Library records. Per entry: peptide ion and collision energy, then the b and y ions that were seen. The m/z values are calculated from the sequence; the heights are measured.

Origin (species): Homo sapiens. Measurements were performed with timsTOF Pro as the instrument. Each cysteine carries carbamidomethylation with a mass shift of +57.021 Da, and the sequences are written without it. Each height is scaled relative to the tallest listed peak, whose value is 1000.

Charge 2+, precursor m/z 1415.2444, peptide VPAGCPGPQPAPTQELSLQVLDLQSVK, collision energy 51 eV
(268.166 | 1000) = b3
(461.272 | 714) = y4
(485.218 | 900) = b5
(639.292 | 857) = b7
(864.403 | 486) = b9
(1032.493 | 700) = b11
(1487.695 | 657) = b15

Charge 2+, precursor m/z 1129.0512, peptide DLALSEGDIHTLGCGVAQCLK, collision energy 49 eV
(300.155 | 989) = b3
(413.239 | 1000) = b4
(420.228 | 818) = y3
(500.271 | 227) = b5
(548.286 | 818) = y4
(619.323 | 602) = y5
(629.314 | 989) = b6
(718.392 | 670) = y6
(775.413 | 455) = y7
(801.362 | 420) = b8
(914.447 | 114) = b9
(935.444 | 557) = y8
(992.465 | 500) = y9
(1051.505 | 636) = b10
(1105.549 | 670) = y10
(1152.553 | 432) = b11
(1206.597 | 500) = y11
(1265.637 | 500) = b12
(1343.656 | 420) = y12
(1456.740 | 136) = y13
(1571.767 | 409) = y14
(1628.788 | 125) = y15

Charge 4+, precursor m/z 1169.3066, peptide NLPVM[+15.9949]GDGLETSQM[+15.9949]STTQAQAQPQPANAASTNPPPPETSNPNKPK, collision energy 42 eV
(424.255 | 420) = b4
(604.817 | 496) = y11 2+
(653.344 | 1000) = y12 2+
(701.870 | 542) = y13 2+
(800.361 | 260) = b8
(1042.487 | 214) = b10
(1143.535 | 176) = b11
(1177.590 | 931) = y23 2+
(1241.620 | 931) = y24 2+
(1277.138 | 366) = y25 2+
(1376.686 | 305) = y27 2+

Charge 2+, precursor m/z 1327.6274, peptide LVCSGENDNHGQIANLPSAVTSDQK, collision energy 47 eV
(275.171 | 981) = y2
(578.278 | 509) = y5
(646.286 | 472) = b6
(875.356 | 604) = b8
(932.468 | 1000) = y9
(1045.552 | 849) = y10
(1126.458 | 434) = b10
(1528.797 | 472) = y15

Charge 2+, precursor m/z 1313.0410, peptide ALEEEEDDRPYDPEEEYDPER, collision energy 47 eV
(304.162 | 1000) = y2
(401.214 | 912) = y3
(937.390 | 772) = y7
(1163.485 | 719) = y9
(1462.597 | 193) = b12
(1538.628 | 947) = y12

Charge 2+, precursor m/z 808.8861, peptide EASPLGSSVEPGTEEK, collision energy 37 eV
(385.172 | 564) = b4
(555.277 | 282) = b6
(642.309 | 974) = b7
(660.320 | 590) = y6
(729.341 | 564) = b8
(789.362 | 1000) = y7
(957.452 | 282) = b10
(1062.495 | 910) = y10
(1119.516 | 346) = y11
(1329.653 | 179) = y13
(1487.722 | 744) = y15

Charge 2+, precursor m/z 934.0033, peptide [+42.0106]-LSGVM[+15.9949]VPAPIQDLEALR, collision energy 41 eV
(288.203 | 310) = y2
(300.155 | 336) = b3
(359.240 | 212) = y3
(399.224 | 482) = b4
(488.283 | 93) = y4
(546.259 | 987) = b5
(601.367 | 341) = y5
(645.328 | 867) = b6
(716.394 | 252) = y6
(742.380 | 323) = b7
(813.417 | 336) = b8
(844.452 | 137) = y7
(910.470 | 354) = b9
(957.536 | 456) = y8
(1054.589 | 230) = y9
(1125.626 | 53) = y10
(1222.679 | 1000) = y11
(1321.747 | 230) = y12

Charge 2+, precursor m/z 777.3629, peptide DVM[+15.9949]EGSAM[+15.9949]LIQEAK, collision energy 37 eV
(347.193 | 974) = y3
(362.138 | 154) = b3
(475.251 | 1000) = y4
(491.181 | 718) = b4
(548.202 | 526) = b5
(588.335 | 513) = y5
(635.234 | 564) = b6
(701.419 | 308) = y6
(706.271 | 577) = b7
(848.455 | 910) = y7
(919.492 | 667) = y8
(966.391 | 526) = b9
(1006.524 | 551) = y9
(1063.545 | 705) = y10
(1079.475 | 128) = b10
(1192.588 | 128) = y11
(1207.533 | 692) = b11

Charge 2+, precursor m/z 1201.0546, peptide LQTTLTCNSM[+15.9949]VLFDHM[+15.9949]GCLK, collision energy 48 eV
(242.150 | 774) = b2
(444.245 | 845) = b4
(477.249 | 366) = y4
(557.329 | 761) = b5
(624.284 | 1000) = y5
(658.377 | 901) = b6
(761.343 | 535) = y6
(818.408 | 155) = b7
(876.370 | 408) = y7
(932.451 | 620) = b8
(1136.523 | 704) = y9
(1235.591 | 141) = y10
(1378.671 | 662) = b12
(1469.659 | 310) = y12

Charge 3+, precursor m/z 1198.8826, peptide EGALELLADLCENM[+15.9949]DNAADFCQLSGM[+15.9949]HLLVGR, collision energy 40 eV
(232.140 | 940) = y2
(258.108 | 475) = b3
(371.193 | 743) = b4
(493.266 | 980) = y9 2+
(500.235 | 525) = b5
(549.808 | 644) = y10 2+
(557.377 | 703) = y5
(613.319 | 475) = b6
(613.837 | 861) = y11 2+
(693.853 | 485) = y12 2+
(726.403 | 475) = b7
(797.440 | 376) = b8
(824.900 | 1000) = y14 2+
(860.419 | 416) = y15 2+
(912.467 | 673) = b9
(952.959 | 723) = y17 2+
(985.525 | 109) = y9
(1010.472 | 970) = y18 2+
(1025.551 | 584) = b10
(1141.012 | 762) = y20 2+
(1205.533 | 505) = y21 2+
(1285.548 | 683) = y22 2+
(1314.625 | 485) = b12
(1435.122 | 376) = y25 2+
(1648.793 | 475) = y14

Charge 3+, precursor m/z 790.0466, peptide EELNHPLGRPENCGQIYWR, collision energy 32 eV
(259.092 | 635) = b2
(361.198 | 426) = y2
(523.773 | 644) = b9 2+
(524.262 | 896) = y3
(623.278 | 391) = b5
(637.346 | 469) = y4
(661.801 | 652) = y10 2+
(720.331 | 583) = b6
(765.404 | 322) = y5
(768.362 | 426) = y12 2+
(822.426 | 383) = y6
(873.431 | 1000) = y14 2+
(922.939 | 426) = b16 2+
(941.960 | 426) = y15 2+
(982.456 | 591) = y7
(1004.471 | 817) = b17 2+
(1055.524 | 383) = y17 2+
(1097.510 | 409) = b18 2+

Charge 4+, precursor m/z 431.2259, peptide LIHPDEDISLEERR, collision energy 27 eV
(288.661 | 196) = b5 2+
(295.156 | 274) = y4 2+
(331.220 | 218) = y2
(351.698 | 346) = y5 2+
(364.234 | 564) = b3
(395.214 | 907) = y6 2+
(451.756 | 819) = y7 2+
(460.263 | 271) = y3
(509.270 | 499) = y8 2+
(573.791 | 486) = y9 2+
(576.314 | 143) = b5
(589.305 | 184) = y4
(631.305 | 268) = y10 2+
(631.817 | 227) = b11 2+
(679.831 | 1000) = y11 2+
(702.389 | 162) = y5
(705.357 | 193) = b6
(748.360 | 287) = y12 2+
(774.389 | 203) = b13 2+
(789.421 | 153) = y6
(820.384 | 199) = b7
(902.505 | 187) = y7
(1017.532 | 165) = y8
(1146.575 | 81) = y9

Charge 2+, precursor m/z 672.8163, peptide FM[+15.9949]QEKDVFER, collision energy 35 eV
(295.111 | 432) = b2
(423.170 | 339) = b3
(451.230 | 534) = y3
(550.298 | 483) = y4
(552.212 | 508) = b4
(665.325 | 1000) = y5
(793.420 | 729) = y6
(795.334 | 186) = b6
(922.463 | 390) = y7
(1050.521 | 695) = y8

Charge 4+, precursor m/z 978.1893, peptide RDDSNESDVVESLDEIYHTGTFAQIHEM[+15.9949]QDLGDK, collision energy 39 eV
(460.173 | 173) = b8 2+
(601.280 | 1000) = y10 2+
(717.280 | 564) = b6
(853.396 | 308) = y15 2+
(903.920 | 579) = y16 2+
(919.339 | 361) = b8
(951.409 | 511) = y8
(972.449 | 83) = y17 2+
(983.929 | 331) = b17 2+
(1018.407 | 203) = b9
(1053.981 | 75) = y18 2+
(1088.468 | 75) = y9
(1102.983 | 195) = b19 2+
(1117.476 | 83) = b10
(1131.493 | 436) = b20 2+